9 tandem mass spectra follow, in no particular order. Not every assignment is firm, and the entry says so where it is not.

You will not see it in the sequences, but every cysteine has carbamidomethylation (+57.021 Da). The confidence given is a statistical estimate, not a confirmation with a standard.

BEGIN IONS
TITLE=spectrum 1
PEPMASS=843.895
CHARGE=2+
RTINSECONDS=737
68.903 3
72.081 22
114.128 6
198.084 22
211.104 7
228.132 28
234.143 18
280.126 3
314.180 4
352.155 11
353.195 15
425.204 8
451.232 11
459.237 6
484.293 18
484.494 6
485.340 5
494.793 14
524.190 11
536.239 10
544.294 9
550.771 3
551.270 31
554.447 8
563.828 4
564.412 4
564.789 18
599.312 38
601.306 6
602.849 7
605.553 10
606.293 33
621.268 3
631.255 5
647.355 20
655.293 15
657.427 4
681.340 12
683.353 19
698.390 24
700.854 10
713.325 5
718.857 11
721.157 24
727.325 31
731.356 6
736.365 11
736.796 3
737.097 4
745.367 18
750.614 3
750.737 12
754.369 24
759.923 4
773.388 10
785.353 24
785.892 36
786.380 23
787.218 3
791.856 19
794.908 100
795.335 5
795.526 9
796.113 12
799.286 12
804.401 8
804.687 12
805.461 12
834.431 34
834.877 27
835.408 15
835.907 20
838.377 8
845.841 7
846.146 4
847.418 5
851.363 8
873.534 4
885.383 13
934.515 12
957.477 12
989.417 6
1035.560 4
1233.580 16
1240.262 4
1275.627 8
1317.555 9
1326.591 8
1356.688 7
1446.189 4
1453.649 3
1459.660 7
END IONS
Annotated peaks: 234.143 -> y2, 484.293 -> y4, 599.312 -> y5, 698.390 -> y6, 934.515 -> y8, 1035.560 -> y9, 1459.660 -> y12, 228.132 -> b2, 989.417 -> b8, 1453.649 -> b12, 727.325 -> b12++, 353.195 -> y3-H2O, 459.237 -> y8-NH3++, 1275.627 -> y11-NH3, 681.340 -> y12-H3PO4++, 745.367 -> y13-H3PO4++, 785.353 -> y13-H2O++, 211.104 -> b2-NH3, 655.293 -> b6-H3PO4, 754.369 -> b7-H3PO4, 536.239 -> b9-NH3++, 794.908 -> precursor-H3PO4++, 834.877 -> precursor-H2O++, 451.232 -> internal VHVD, 72.081 -> imm(V)
Sequence: VQS(+79.97)QETVHVDLHSK [0.95]
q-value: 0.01
Measured neutral mass: 1685.775 Da

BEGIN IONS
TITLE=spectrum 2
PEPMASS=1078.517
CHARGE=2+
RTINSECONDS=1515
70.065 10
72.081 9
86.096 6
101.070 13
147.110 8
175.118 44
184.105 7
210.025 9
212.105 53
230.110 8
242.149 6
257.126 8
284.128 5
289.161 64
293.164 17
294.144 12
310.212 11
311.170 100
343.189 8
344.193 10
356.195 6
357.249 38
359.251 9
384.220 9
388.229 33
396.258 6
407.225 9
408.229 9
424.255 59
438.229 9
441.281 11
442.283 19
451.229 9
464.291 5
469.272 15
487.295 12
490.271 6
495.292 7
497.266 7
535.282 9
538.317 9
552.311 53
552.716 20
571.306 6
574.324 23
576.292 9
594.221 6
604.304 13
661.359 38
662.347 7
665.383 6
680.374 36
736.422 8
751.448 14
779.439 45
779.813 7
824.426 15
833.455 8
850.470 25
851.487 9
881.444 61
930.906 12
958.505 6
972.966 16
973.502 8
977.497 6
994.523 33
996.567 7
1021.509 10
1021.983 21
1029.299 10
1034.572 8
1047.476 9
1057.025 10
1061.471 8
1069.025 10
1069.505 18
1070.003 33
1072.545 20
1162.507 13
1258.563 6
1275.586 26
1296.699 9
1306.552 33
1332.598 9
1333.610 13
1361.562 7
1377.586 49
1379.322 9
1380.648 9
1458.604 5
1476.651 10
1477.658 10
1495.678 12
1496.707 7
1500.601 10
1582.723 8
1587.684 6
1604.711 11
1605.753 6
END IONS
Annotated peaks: -
Sequence: unidentified
Measured neutral mass: 2155.019 Da

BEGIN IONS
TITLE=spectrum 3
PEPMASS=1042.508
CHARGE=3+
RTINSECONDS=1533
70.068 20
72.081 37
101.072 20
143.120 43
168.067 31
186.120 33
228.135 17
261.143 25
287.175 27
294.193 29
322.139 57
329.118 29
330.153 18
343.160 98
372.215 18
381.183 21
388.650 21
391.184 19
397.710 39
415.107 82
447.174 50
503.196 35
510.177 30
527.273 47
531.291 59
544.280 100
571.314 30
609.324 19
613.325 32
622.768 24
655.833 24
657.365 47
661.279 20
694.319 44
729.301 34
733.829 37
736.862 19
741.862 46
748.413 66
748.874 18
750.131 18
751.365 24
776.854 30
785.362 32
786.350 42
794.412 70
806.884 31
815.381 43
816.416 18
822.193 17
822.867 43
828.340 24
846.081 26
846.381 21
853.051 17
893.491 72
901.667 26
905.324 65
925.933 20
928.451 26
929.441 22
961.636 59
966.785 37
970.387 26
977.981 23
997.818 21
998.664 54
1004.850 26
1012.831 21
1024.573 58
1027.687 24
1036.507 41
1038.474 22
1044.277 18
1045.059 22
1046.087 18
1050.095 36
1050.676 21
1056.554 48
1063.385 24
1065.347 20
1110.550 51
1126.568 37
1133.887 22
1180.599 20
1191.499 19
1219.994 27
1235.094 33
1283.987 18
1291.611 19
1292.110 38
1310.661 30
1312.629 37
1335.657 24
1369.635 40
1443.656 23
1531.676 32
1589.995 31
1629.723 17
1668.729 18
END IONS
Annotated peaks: 544.280 -> y5, 657.365 -> y6, 794.412 -> y7, 397.710 -> y7++, 893.491 -> y8, 527.273 -> y9++, 1110.550 -> y10, 1310.661 -> y12, 655.833 -> y12++, 748.874 -> y14++, 977.981 -> y18++, 1126.568 -> y21++, 503.196 -> b5, 694.319 -> b13++, 815.381 -> b15++, 1235.094 -> b23++, 1291.611 -> b24++, 1369.635 -> b13-H2O, 741.862 -> b14-H2O++, 806.884 -> b15-NH3++, 143.120 -> a2, 1036.507 -> precursor-H2O+++, 70.068 -> imm(P), 72.081 -> imm(V), 1292.110 -> b24++ isotope
Sequence: AVDCGWGKPISESLESVSLGCVHISPANR [0.90]
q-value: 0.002
Measured neutral mass: 3124.502 Da
Termini: one end was not made by the enzyme

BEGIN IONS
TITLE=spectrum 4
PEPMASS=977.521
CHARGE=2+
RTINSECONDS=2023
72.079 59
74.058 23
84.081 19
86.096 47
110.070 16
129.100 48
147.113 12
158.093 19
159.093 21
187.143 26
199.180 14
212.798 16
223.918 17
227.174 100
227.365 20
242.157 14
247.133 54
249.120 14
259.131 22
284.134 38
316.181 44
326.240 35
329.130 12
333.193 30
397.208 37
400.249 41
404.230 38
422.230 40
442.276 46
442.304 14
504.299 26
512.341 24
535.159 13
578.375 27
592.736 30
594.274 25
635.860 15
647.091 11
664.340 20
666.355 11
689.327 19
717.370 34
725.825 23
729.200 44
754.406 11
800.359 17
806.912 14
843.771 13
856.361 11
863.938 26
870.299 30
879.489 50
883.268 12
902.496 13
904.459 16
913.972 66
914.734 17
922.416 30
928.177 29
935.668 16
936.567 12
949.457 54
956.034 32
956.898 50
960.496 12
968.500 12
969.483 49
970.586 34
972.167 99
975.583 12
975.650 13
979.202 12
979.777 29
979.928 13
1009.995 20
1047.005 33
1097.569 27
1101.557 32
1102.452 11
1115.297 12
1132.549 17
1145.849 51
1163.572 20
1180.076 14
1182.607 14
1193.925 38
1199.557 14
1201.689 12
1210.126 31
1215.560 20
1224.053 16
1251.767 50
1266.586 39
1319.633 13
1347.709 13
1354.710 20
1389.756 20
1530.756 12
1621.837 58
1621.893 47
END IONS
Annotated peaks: 147.113 -> y1, 333.193 -> y2, 404.230 -> y3, 666.355 -> y5, 1132.549 -> y9, 227.174 -> b2, 326.240 -> b3, 512.341 -> b5, 1621.837 -> b15, 129.100 -> y1-H2O, 199.180 -> a2, 968.500 -> precursor-H2O++, 72.079 -> imm(V), 84.081 -> imm(K-NH3), 86.096 -> imm(L/I), 159.093 -> imm(W)
Sequence: LIVVSNPVDILSYVAWK and a calcium ion in place of two protons (+37.947 Da), position not fixed by the fragments [0.90]
Measured neutral mass: 1953.027 Da

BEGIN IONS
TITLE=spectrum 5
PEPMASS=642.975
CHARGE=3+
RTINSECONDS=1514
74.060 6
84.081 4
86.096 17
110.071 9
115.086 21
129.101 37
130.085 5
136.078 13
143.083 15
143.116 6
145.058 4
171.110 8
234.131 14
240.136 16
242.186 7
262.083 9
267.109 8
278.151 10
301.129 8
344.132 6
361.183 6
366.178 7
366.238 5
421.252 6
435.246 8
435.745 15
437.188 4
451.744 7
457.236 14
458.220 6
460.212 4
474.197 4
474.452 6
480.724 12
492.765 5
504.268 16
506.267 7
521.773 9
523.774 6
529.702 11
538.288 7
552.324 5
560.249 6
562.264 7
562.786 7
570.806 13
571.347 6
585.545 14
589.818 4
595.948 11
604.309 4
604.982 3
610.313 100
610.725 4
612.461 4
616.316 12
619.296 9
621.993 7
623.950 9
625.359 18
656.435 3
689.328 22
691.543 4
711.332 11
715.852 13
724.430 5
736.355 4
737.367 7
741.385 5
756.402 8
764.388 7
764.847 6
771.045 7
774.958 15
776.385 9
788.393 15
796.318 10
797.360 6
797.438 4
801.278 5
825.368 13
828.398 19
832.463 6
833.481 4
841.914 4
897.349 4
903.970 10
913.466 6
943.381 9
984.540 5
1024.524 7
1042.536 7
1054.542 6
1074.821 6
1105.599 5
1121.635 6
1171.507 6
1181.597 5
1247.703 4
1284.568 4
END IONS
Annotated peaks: 74.060 -> y1++, 278.151 -> y2, 506.267 -> y4, 756.402 -> y6, 435.246 -> y7++, 492.765 -> y8++, 570.806 -> y10++, 828.398 -> y14++, 143.083 -> b2, 457.236 -> b5, 943.381 -> b9, 1171.507 -> b11, 1284.568 -> b12, 711.332 -> b13++, 825.368 -> b15++, 129.101 -> y1-H2O, 130.085 -> y1-NH3, 1024.524 -> y9-NH3, 689.328 -> b7-H3PO4, 788.393 -> b8-H3PO4, 480.724 -> b10-H3PO4++, 776.385 -> b15-H3PO4++, 841.914 -> b16-H3PO4++, 115.086 -> a2, 610.313 -> precursor-H3PO4+++, 267.109 -> internal HE, 366.178 -> internal HEV, 84.081 -> imm(K-NH3), 86.096 -> imm(L/I), 110.071 -> imm(H), 136.078 -> imm(Y)
Sequence: AAEKGYS(+79.97)VGDLLHEVMK [0.99]
Measured neutral mass: 1925.903 Da

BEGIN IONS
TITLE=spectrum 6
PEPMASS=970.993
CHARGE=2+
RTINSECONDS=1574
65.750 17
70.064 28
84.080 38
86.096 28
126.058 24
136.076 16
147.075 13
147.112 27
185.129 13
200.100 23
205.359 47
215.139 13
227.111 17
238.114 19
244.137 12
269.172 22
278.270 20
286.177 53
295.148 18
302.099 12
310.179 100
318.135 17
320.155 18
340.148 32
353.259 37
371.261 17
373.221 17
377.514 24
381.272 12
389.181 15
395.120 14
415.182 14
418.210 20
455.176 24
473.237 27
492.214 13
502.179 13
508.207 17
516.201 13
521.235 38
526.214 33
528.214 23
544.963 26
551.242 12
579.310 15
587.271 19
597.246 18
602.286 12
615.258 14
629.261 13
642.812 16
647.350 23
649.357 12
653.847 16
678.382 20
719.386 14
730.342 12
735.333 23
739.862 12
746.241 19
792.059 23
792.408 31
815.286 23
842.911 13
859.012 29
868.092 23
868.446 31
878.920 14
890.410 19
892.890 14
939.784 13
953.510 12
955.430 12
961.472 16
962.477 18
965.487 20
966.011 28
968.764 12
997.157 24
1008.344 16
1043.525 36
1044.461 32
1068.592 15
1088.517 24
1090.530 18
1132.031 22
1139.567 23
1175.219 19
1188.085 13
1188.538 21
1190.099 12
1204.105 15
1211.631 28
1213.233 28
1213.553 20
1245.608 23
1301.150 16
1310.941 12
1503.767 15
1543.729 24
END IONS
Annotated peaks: -
Sequence: no reliable match
Measured neutral mass: 1939.971 Da

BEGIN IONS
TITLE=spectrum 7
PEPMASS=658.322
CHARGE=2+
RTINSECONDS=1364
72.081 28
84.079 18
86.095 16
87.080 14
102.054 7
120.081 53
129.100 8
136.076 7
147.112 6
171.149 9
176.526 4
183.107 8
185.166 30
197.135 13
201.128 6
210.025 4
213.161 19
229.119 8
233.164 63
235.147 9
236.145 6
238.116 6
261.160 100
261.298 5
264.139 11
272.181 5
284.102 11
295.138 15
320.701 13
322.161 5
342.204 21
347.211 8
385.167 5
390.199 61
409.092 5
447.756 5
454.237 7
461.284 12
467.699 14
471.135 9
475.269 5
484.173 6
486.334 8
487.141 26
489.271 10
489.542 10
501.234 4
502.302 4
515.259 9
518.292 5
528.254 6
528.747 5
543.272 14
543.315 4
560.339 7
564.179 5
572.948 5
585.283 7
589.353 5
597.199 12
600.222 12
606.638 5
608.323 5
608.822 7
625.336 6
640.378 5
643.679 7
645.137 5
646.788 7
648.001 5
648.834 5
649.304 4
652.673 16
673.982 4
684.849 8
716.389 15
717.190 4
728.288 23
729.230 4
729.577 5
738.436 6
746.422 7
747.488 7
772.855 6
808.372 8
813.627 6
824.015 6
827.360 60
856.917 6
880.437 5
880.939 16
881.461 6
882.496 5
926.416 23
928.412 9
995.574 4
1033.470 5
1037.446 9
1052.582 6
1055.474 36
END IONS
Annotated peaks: -
Sequence: no reliable match
Measured neutral mass: 1314.629 Da

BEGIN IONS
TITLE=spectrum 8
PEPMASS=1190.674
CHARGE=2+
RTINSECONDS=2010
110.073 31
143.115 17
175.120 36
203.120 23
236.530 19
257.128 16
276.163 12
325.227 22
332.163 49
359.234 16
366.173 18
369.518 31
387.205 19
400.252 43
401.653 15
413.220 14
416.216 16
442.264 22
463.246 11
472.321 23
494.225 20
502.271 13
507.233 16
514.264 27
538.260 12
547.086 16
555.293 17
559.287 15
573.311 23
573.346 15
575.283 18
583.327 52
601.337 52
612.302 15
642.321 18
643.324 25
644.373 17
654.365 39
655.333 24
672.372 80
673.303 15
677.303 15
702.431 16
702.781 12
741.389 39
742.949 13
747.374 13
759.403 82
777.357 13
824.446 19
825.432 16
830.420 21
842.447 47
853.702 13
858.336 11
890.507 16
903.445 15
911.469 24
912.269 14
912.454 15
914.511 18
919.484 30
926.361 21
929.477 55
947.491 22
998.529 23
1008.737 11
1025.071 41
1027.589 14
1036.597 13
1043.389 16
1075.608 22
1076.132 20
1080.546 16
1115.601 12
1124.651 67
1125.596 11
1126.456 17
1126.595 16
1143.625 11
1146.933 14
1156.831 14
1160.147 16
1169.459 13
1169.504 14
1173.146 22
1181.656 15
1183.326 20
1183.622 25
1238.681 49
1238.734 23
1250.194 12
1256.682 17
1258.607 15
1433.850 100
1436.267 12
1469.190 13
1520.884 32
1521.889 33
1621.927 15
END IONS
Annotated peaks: 175.120 -> y1, 359.234 -> y3, 472.321 -> y4, 702.431 -> y6, 914.511 -> y8, 1027.589 -> y9, 1124.651 -> y10, 1433.850 -> y13, 1520.884 -> y14, 1621.927 -> y15, 890.507 -> y17++, 1075.608 -> y21++, 332.163 -> b3, 601.337 -> b6, 672.372 -> b7, 759.403 -> b8, 947.491 -> b10, 1143.625 -> b12, 1256.682 -> b13, 413.220 -> b4-H2O, 583.327 -> b6-H2O, 654.365 -> b7-H2O, 741.389 -> b8-H2O, 842.447 -> b9-H2O, 929.477 -> b10-H2O, 1125.596 -> b12-H2O, 1238.681 -> b13-H2O, 203.120 -> a2, 919.484 -> a10, 1181.656 -> precursor-H2O++, 1521.889 -> y14 isotope
Sequence: MVTVGIASTSPVLPLPDVMLLAR [0.99]
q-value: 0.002
Measured neutral mass: 2379.333 Da

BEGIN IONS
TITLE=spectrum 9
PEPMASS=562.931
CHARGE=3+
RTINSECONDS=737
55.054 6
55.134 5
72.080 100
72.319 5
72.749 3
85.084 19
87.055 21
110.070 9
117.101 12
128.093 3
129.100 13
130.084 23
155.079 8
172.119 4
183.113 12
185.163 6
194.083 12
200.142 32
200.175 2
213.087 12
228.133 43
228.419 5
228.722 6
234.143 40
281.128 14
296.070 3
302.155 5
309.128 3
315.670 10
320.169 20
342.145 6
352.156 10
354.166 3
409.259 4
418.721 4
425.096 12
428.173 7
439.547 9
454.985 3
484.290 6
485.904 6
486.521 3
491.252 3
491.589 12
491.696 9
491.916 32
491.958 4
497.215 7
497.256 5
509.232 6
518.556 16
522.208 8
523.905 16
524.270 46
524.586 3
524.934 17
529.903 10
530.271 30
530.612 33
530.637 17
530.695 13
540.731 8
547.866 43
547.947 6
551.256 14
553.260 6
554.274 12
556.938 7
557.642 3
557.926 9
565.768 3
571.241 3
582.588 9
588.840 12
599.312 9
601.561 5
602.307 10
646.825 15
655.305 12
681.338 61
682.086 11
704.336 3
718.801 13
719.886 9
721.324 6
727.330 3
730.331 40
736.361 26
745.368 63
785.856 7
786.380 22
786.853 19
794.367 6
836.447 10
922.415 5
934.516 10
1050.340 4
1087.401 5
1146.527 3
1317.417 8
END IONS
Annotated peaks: 234.143 -> y2, 484.290 -> y4, 599.312 -> y5, 934.516 -> y8, 646.825 -> y11++, 730.331 -> y12++, 794.367 -> y13++, 228.133 -> b2, 727.330 -> b12++, 129.100 -> y1-H2O, 130.084 -> y1-NH3, 681.338 -> y12-H3PO4++, 721.324 -> y12-H2O++, 745.368 -> y13-H3PO4++, 785.856 -> y13-NH3++, 655.305 -> b6-H3PO4, 553.260 -> b10-H3PO4++, 718.801 -> b12-NH3++, 200.142 -> a2, 530.271 -> precursor-H3PO4+++, 556.938 -> precursor-H2O+++, 72.080 -> imm(V), 110.070 -> imm(H)
Sequence: VQS(+79.97)QETVHVDLHSK [0.80] / VQSQET(+79.97)VHVDLHSK [0.15]
Measured neutral mass: 1685.771 Da

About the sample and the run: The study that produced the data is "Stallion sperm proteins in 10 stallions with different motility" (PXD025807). This sample is of Equus caballus origin. The digest was prepared with trypsin. Fragmentation was carried out by CID.